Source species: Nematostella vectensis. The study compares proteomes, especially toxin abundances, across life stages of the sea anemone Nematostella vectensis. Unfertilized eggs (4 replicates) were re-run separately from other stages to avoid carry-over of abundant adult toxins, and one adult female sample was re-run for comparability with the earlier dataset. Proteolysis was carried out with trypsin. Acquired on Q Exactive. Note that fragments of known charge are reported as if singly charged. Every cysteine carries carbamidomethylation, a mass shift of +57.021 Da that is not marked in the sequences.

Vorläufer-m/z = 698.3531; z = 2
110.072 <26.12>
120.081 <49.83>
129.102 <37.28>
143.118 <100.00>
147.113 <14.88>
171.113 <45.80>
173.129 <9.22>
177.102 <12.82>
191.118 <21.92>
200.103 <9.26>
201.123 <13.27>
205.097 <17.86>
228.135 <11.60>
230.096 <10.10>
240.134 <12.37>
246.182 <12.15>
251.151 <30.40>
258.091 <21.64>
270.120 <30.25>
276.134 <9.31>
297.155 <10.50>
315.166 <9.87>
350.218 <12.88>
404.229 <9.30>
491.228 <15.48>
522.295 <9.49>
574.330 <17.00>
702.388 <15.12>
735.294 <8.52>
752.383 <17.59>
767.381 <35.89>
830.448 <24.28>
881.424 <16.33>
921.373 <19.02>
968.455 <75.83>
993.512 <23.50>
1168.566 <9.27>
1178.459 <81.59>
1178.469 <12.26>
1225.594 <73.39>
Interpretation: AVGSLSETEFEVK
Reliability: 99%
Elemental formula: C61H98N14O23 | Theoretical neutral mass: 1394.6929 Da | Mass error: -0.9 ppm | Matched intensity: 52% | Backbone bonds with an ion: 9 of 12 | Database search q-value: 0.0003 | Organism: Nematostella vectensis | Measured neutral mass: 1394.692 Da
Peak identities: imm(F) at 120.081; y1-H2O+ at 129.102; a2+ at 143.118; y1+ at 147.113; b2+ at 171.113; SL-CO internal at 173.129; SL internal at 201.123; b3+ at 228.135; y2+ at 246.182; b4-H2O+ at 297.155; b4+ at 315.166; y4+ at 522.295; y6+ at 752.383; y7+ at 881.424; y8+ at 968.455; y10+ at 1168.566; y11+ at 1225.594